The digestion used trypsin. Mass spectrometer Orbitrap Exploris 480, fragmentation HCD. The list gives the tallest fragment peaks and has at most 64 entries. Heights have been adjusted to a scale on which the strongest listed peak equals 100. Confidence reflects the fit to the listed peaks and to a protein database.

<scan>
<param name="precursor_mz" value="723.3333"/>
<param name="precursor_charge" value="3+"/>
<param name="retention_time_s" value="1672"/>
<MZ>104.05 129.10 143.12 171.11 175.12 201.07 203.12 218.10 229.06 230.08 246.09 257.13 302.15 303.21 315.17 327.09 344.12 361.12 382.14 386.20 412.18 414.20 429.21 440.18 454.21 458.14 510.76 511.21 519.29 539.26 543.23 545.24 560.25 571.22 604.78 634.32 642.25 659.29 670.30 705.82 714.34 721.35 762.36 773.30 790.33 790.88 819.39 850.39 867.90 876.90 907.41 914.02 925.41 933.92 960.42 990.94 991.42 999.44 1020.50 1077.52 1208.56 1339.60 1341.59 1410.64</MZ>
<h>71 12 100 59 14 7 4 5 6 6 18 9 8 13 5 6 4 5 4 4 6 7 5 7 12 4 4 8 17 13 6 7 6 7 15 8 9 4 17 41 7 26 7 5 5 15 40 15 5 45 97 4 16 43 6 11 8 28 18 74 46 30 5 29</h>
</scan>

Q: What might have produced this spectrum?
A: AVMNN[Deamidated]GGIAMMGIGESDSEKR
Estimated probability: 98%

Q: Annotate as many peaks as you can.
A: M immonium at 104.05, a2 at 143.12, b2 at 171.11, y1 at 175.12, internal MN-CO at 218.10, internal NN[Deamidated] at 230.08, internal MN at 246.09, b3 at 302.15, y2 at 303.21, internal NN[Deamidated]GG at 344.12, internal MNN[Deamidated] at 361.12, y8++ at 454.21, y9++ at 510.76, y4 at 519.29, y10++ at 539.26, b6-NH3 at 571.22, y11++ at 604.78, y5 at 634.32, y12++ at 670.30, y13++ at 705.82, y6 at 721.35, y15++ at 790.88, y16++ at 819.39, y7 at 850.39, y17-H2O++ at 867.90, y17++ at 876.90, y8 at 907.41, y18-NH3++ at 925.41, y18++ at 933.92, y19-NH3++ at 990.94, y19++ at 999.44, y9 at 1020.50, y10 at 1077.52, y11 at 1208.56, y12 at 1339.60, y13 at 1410.64

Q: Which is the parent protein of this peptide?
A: Cell division protein FtsZ (ftsZ, Q6LXB6, Methanococcus maripaludis), residues 239 to 259.

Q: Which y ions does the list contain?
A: y1, y2, y4, y5, y6, y7, y8, y9, y10, y11, y12, y13, y15, y16, y17, y18 and y19.

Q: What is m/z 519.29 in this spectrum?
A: That peak, m/z 519.29, is y4: the last 4 residues (SEKR), charge 1+.

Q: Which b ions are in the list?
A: b2 and b3.